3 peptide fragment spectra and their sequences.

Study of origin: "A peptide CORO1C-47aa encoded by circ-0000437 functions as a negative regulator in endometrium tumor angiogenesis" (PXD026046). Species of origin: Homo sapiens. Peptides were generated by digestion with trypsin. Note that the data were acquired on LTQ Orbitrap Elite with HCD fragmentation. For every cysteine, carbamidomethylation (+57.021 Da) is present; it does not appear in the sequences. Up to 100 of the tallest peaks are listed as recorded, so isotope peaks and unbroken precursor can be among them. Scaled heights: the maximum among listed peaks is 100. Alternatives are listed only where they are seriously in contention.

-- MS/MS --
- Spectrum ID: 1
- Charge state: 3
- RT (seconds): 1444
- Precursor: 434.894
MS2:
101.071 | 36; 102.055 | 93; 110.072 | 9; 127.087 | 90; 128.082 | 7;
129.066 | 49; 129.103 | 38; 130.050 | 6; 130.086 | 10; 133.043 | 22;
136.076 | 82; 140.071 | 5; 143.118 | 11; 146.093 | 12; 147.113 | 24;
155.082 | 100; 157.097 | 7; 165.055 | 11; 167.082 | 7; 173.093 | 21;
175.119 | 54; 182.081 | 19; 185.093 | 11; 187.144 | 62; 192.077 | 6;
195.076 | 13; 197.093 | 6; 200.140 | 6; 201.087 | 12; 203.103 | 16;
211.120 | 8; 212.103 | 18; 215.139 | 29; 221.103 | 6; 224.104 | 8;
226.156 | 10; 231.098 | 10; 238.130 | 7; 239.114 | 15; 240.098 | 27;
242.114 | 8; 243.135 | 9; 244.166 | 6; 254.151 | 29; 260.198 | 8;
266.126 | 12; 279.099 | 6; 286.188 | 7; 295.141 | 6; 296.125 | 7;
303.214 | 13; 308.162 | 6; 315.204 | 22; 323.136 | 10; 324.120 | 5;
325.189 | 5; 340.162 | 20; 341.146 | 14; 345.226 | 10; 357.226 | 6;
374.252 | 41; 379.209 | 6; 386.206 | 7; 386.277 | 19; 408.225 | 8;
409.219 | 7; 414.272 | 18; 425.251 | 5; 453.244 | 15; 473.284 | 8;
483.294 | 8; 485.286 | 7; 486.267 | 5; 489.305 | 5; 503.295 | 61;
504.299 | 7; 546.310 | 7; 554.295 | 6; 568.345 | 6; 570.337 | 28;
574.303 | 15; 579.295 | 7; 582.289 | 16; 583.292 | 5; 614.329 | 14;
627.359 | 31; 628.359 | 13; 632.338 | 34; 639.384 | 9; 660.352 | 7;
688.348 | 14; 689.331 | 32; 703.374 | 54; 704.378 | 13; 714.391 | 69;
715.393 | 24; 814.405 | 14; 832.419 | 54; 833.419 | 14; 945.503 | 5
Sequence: QQTLEAEEAKR (confidence 99%)
Labelled peaks: 102.055 = immonium E, 503.295 = y4, 175.119 = y1, 832.419 = y7, 703.374 = y6, 374.252 = y3, 101.071 = a1, 632.338 = y5, 240.098 = b2-NH3, 340.162 = b3-H2O, 582.289 = b5-H2O, 453.244 = b4-H2O, 239.114 = b2-H2O, 814.405 = y7-H2O, 341.146 = b3-NH3, 614.329 = y5-H2O, 833.419 = y7 M+1, 303.214 = y2, 704.378 = y6 M+1, 504.299 = y4 M+1, 485.286 = y4-H2O, 579.295 = y10-NH3^2, 286.188 = y2-NH3, 357.226 = y3-NH3, 308.162 = y5-NH3^2, 945.503 = y8, 486.267 = y4-NH3, 583.292 = b5-H2O M+1
Probable co-eluting peptide: GPSGPQGIR (2+), giving 155.082 = b2, 242.114 = b3, 345.226 = y3, 473.284 = y4, 570.337 = y5, 627.359 = y6, 714.391 = y7

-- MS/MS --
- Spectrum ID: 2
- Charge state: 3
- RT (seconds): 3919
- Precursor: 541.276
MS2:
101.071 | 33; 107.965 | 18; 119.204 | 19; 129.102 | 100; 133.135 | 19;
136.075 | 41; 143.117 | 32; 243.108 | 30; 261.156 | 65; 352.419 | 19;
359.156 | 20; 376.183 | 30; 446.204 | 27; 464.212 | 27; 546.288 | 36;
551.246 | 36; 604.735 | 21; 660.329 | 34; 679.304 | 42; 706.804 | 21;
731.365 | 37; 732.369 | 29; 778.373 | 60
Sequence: DGKYSQVLANGLDNK (confidence 99%)
Labelled peaks: 129.102 = y1-H2O, 261.156 = y2, 778.373 = b7, 679.304 = b6, 136.075 = immonium Y, 731.365 = y7, 551.246 = b5, 546.288 = y5, 660.329 = y6, 101.071 = immonium Q, 243.108 = int. ANG, 376.183 = y3, 732.369 = y7 M+1, 464.212 = b4, 446.204 = b4-H2O, 359.156 = y3-NH3

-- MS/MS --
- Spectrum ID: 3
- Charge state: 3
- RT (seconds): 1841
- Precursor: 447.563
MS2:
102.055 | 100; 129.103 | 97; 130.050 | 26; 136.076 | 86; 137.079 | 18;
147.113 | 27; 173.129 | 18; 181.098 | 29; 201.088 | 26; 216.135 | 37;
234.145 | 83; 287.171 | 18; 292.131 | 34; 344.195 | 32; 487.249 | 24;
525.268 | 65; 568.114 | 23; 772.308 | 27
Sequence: SKAEAESLYQSK (confidence 95%)
Labelled peaks: 102.055 = immonium E, 129.103 = y1-H2O, 136.076 = immonium Y, 234.145 = y2, 525.268 = y4, 216.135 = b2, 292.131 = int. YQ, 344.195 = y3-H2O, 147.113 = y1, 201.088 = int. AE, 487.249 = b5, 137.079 = immonium Y M+1, 287.171 = b3